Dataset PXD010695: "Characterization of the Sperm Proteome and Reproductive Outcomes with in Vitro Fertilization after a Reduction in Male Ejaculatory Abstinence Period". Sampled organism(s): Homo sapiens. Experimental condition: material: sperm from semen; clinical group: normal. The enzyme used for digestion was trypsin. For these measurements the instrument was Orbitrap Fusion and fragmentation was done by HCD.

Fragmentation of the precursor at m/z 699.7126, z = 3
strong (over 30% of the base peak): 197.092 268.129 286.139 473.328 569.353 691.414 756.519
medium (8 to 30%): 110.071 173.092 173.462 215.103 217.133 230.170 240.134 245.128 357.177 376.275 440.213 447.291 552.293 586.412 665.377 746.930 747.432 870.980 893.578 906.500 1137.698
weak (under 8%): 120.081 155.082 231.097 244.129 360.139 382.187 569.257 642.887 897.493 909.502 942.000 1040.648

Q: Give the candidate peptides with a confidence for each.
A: [+42.0106]-ATAATEEPFPFHGLLPK[+229.1629]
Assignment confidence: 0.99

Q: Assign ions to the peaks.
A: y1 = 376.275, y2 = 473.328, y3 = 586.412, y5 = 756.519, y6 = 893.578, y6 2+ = 447.291, y7 = 1040.648, y8 = 1137.698, y8 2+ = 569.353, y9 2+ = 642.887, y10 2+ = 691.414, y13 2+ = 870.980, y14 2+ = 906.500, b2 = 215.103, b3 = 286.139, b4 = 357.177, y11-H2O 2+ = 746.930, y14-H2O 2+ = 897.493, b2-H2O = 197.092, b3-H2O = 268.129, b5-H2O = 440.213, b6-H2O = 569.257, int TA-H2O = 155.082, int TA = 173.092, int PF-CO = 217.133, int TE = 231.097, int TAA = 244.129, int PF = 245.128, int TEE = 360.139, int PFH = 382.187, int PFHGL = 552.293, int PFHGLL = 665.377, immonium H = 110.071, immonium F = 120.081, whole tag = 230.170, y11-H2O 2+ isotope = 747.432

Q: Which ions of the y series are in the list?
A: y1, y2, y3, y5, y6, y7, y8, y9, y10, y13 and y14.

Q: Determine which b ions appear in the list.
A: b2, b3 and b4.